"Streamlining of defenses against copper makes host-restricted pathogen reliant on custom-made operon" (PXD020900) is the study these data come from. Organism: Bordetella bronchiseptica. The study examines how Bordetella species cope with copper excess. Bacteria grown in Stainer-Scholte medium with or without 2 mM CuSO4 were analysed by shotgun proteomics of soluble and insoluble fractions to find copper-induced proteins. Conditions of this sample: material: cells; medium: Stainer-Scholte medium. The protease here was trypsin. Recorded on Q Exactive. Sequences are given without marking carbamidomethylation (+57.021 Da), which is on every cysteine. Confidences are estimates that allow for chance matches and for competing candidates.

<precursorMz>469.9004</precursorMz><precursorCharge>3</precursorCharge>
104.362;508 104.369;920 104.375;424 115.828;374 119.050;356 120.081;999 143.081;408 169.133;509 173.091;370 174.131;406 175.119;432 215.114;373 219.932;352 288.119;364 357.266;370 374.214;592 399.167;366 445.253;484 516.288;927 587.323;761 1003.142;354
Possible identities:
  TADFASEVAAAAAGR: 0.99
Error: +0.3 ppm | Share of listed intensity explained: 54% | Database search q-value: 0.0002 | From protein: Elongation factor Ts (tsf, Q7WJ93)
What each peak is: 175.119 = y1, 374.214 = y4, 445.253 = y5, 516.288 = y6, 587.323 = y7, 173.091 = b2, 288.119 = b3, 215.114 = y2-NH3, 143.081 = int. AA, 120.081 = immonium F